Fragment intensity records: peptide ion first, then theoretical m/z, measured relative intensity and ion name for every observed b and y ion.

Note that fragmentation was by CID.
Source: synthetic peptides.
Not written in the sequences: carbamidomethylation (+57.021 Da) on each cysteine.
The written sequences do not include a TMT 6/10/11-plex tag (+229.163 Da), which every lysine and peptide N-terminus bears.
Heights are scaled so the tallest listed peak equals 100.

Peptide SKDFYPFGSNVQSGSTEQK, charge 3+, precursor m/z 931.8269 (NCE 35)
337.734 1 b2++
376.276 20 y1
395.247 47 b3++
439.743 1 y6++
468.781 8 b4++
504.334 22 y2
547.288 4 y8++
550.313 28 b5++
596.822 1 y9++
598.839 8 b6++
633.377 17 y3
672.374 19 b7++
674.460 3 b2
697.360 1 y11++
700.884 9 b8++
725.870 2 y12++
734.425 24 y4
744.400 18 b9++
789.487 19 b3
799.405 1 y13++
801.422 93 b10++
821.457 19 y5
847.931 38 y14++
850.956 100 b11++
878.478 52 y6
914.985 41 b12++
936.555 7 b4
958.501 27 b13++
965.510 65 y7
987.012 14 b14++
1030.528 20 b15++
1060.510 1 y17++
1081.052 4 b16++
1093.569 49 y8
1099.619 48 b5
1145.573 24 b17++
1192.637 14 y9
1196.672 2 b6
1209.603 19 b18++
1239.139 1 y18++
1306.680 7 y10
1343.740 10 b7
1393.712 4 y11
1400.761 5 b8
1450.734 8 y12
1487.793 5 b9
1597.802 2 y13
1601.836 5 b10
1694.855 6 y14
1700.905 5 b11

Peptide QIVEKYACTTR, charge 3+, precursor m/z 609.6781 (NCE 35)
175.119 6 y1
276.167 4 y2
358.229 42 b1
377.214 5 y3
471.313 29 b2
528.845 54 b5++
537.245 9 y4
564.805 52 y7++
570.381 19 b3
610.376 4 b6++
629.327 18 y8++
645.895 77 b7++
678.861 50 y9++
699.424 33 b4
725.910 59 b8++
735.403 100 y10++
771.345 16 y6
776.434 36 b9++
826.958 54 b10++
1128.603 2 y7
1257.646 3 y8
1356.714 2 y9
1469.798 1 y10

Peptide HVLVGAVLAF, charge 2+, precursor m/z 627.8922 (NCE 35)
237.123 1 y2
350.207 2 y3
368.239 4 b5++
403.758 30 b6++
449.276 1 y4
453.292 84 b7++
466.298 2 b2
509.834 96 b8++
545.353 100 b9++
577.334 2 y6
579.382 3 b3
678.450 6 b4
806.509 8 b6
905.577 13 b7
1018.661 3 b8

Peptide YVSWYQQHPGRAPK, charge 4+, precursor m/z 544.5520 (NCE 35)
331.205 7 y7+++
376.276 13 y1
379.248 4 y5++
416.577 2 y9+++
427.774 100 y6++
470.932 15 y10+++
473.328 9 y2
492.302 9 b2
496.304 52 y7++
532.958 4 y11+++
560.333 37 y8++
561.969 4 y12+++
568.293 4 b12+++
579.334 15 b3
594.992 4 y13+++
600.644 2 b13+++
624.362 46 y9++
661.330 13 b8++
705.894 17 y10++
709.856 4 b9++
738.367 9 b10++
765.413 26 b4
798.933 4 y11++
928.477 9 b5
1056.535 4 b6
1184.594 4 b7

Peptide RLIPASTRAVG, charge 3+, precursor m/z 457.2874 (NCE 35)
175.108 36 y2
193.639 44 b1++
201.627 1 y4++
250.181 45 b2++
252.150 2 y5++
295.666 2 y6++
306.723 43 b3++
331.185 40 y7++
355.250 45 b4++
379.711 36 y8++
386.271 30 b1
390.768 54 b5++
402.246 62 y4
434.284 39 b6++
436.253 20 y9++
484.808 43 b7++
499.355 15 b2
503.294 51 y5
562.859 2 b8++
590.326 100 y6
598.377 73 b9++
612.439 31 b3
647.911 1 b10++
661.363 37 y7
709.492 2 b4
758.416 72 y8
780.529 8 b5
867.561 5 b6
871.500 10 y9
968.609 2 b7
984.584 4 y10

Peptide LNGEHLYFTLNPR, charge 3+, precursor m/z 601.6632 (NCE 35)
272.172 6 y2
343.254 4 b1
386.215 6 y3
390.714 100 b5++
447.256 53 b6++
455.743 2 y7++
457.297 4 b2
499.299 10 y4
512.285 8 y8++
514.319 14 b3
528.787 35 b7++
643.361 57 b4
645.336 4 y10++
652.845 2 b9++
709.388 2 b10++
730.868 4 y12++
747.415 51 y6
766.409 10 b11++
780.420 24 b5
814.935 6 b12++
893.504 4 b6
910.478 61 y7
1023.562 12 y8

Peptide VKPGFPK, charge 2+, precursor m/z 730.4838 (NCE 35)
329.239 10 b1
376.276 8 y1
420.789 1 b4++
473.328 60 y2
494.323 5 b5++
566.368 39 y6++
620.397 8 y3
677.418 9 y4
686.497 90 b2
774.471 100 y5
783.549 2 b3
840.571 5 b4
987.639 34 b5
1084.692 1 b6
1131.729 13 y6

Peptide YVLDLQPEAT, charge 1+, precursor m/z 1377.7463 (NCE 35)
393.234 3 b1
492.302 10 b2
605.386 11 b3
720.413 76 b4
833.497 40 b5
961.556 100 b6
1058.608 2 b7
1187.651 20 b8
1258.688 41 b9

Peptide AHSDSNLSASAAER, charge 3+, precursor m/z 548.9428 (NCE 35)
175.119 2 y1
219.637 1 b2++
263.153 1 b3++
301.207 1 b1
304.162 3 y2
320.666 9 b4++
364.182 6 b5++
375.199 9 y3
402.714 1 y8++
421.204 71 b6++
438.266 4 b2
446.236 10 y4
459.736 2 y9++
477.746 100 b7++
503.252 10 y10++
521.262 40 b8++
525.298 4 b3
533.268 35 y5
556.780 1 b9++
600.296 10 b10++
604.305 37 y6
635.815 2 b11++
640.325 4 b4
671.333 4 b12++
691.337 76 y7
727.357 4 b5
735.855 7 b13++
804.421 8 y8
841.400 4 b6
918.464 1 y9
954.484 2 b7
1005.496 2 y10

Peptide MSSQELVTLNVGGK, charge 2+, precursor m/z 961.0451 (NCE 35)
361.211 8 b1
376.276 14 y1
433.297 10 y2
448.243 9 b2
490.319 50 y3
535.275 6 b3
589.387 24 y4
663.333 12 b4
703.430 55 y5
792.376 67 b5
816.514 33 y6
905.460 64 b6
917.562 100 y7
1004.528 75 b7
1016.630 40 y8
1105.576 30 b8
1129.714 31 y9
1218.660 10 b9
1258.757 14 y10
1332.703 26 b10
1386.815 7 y11
1431.771 22 b11
1473.847 8 y12
1488.793 5 b12
1545.814 3 b13
1560.879 15 y13

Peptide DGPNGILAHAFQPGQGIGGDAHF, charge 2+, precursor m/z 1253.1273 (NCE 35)
374.182 2 y3
402.219 2 b2
528.249 1 y11++
546.231 2 y5
603.252 10 y6
613.314 5 b4
661.856 1 b11++
670.336 9 b5
716.336 3 y7
725.886 3 b12++
773.358 11 y8
774.412 4 b13++
783.420 21 b6
802.923 1 b14++
866.952 6 b15++
895.463 3 b16++
896.504 27 b7
901.416 3 y9
952.005 4 b17++
958.438 10 y10
967.541 31 b8
980.516 3 b18++
1003.995 2 y20++
1009.026 2 b19++
1052.522 1 y21++
1055.490 100 y11
1066.540 28 b20++
1081.032 19 y22++
1102.058 14 b21++
1104.600 34 b9
1170.588 24 b22++
1175.637 23 b10
1183.549 1 y12
1322.705 25 b11
1330.617 13 y13
1401.655 20 y14
1450.764 91 b12
1538.714 19 y15
1547.817 2 b13
1604.838 4 b14
1609.751 11 y16
1722.835 7 y17
1732.897 11 b15
1789.918 4 b16
1835.919 1 y18
1892.940 3 y19
1903.002 8 b17
1960.024 1 b18

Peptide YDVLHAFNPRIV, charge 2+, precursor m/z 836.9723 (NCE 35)
387.271 1 y3
393.234 12 b1
464.758 8 b6++
477.269 2 y8++
484.324 25 y4
508.260 100 b2
533.811 3 y9++
538.292 3 b7++
583.346 3 y10++
595.314 19 b8++
598.367 14 y5
607.329 53 b3
640.859 3 y11++
643.840 5 b9++
720.413 82 b4
721.891 77 b10++
745.436 31 y6
778.433 45 b11++
816.473 47 y7
857.472 33 b5
928.509 28 b6
953.532 66 y8
1066.616 44 y9
1075.577 20 b7
1165.684 72 y10
1189.620 38 b8
1280.711 26 y11
1286.673 2 b9

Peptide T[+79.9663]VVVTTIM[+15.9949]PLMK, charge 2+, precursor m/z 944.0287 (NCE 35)
376.276 58 y1
411.184 26 b1
489.290 18 y6++
507.316 14 y2
510.253 8 b2
539.814 8 y7++
590.338 1 y8++
609.321 48 b3
620.400 5 y3
639.872 3 y9++
689.406 5 y10++
708.389 64 b4
717.453 100 y4
738.940 14 y11++
809.437 22 b5
864.488 66 y5
910.485 18 b6
977.573 23 y6
1023.569 8 b7
1078.620 31 y7
1170.604 30 b8
1179.668 60 y8
1267.657 2 b9
1278.736 48 y9
1377.805 27 y10
1380.741 5 b10
1476.873 36 y11
1511.782 16 b11